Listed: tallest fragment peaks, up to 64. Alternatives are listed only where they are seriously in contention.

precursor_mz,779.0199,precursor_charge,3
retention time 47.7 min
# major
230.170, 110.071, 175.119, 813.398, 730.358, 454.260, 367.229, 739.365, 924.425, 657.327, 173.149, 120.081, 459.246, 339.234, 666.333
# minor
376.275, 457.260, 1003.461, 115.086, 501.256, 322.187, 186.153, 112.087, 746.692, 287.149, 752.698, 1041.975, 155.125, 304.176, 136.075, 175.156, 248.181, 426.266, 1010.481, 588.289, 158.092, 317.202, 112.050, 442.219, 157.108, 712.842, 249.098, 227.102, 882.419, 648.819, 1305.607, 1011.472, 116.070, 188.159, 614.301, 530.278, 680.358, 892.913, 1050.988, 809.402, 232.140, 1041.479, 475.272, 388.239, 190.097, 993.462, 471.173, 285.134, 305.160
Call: (tmt)-HSPEEDFRQS(ph)PQEHFR
Confidence in the match: 99%
Also possible: -
PTMs: a TMT 6/10/11-plex tag on the N-terminus and phosphorylation on S10
Theoretical neutral mass: 2334.0382 Da
Matched intensity: 60%
Backbone bonds with an ion: 11 of 15
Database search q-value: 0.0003
Protein match: RNA-binding protein 12B (RBM12B, Q8IXT5)
Protein positions: 709-724
Fragment assignments: 230.17 whole tag, 110.07 imm H, 175.12 y1, 813.40 y6, 454.26 b2, 367.23 b1, 924.43 b6, 657.33 y10-H3PO4 2+, 120.08 imm F, 459.25 y3, 339.23 a1, 322.19 y2, 112.09 imm R-NH3, 304.18 y2-H2O, 426.27 a2, 1010.48 y8-H3PO4, 588.29 y4, 158.09 y1-NH3, 442.22 y3-NH3, 157.11 y1-H2O, 712.84 b10-H3PO4 2+, 227.10 int(PE), 882.42 y7-H3PO4, 614.30 b8 2+, 680.36 b4, 809.40 b5, 471.17 int(PEED), 285.13 int(HF), 305.16 y2-NH3

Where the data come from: Sample from Homo sapiens. Sample conditions: strain: HuCCT1; material: biliary tract cancer cells; extract: IMAC phosphopeptide enrichment. Peptides were produced with trypsin as the protease. What were the spectra measured on? Q Exactive.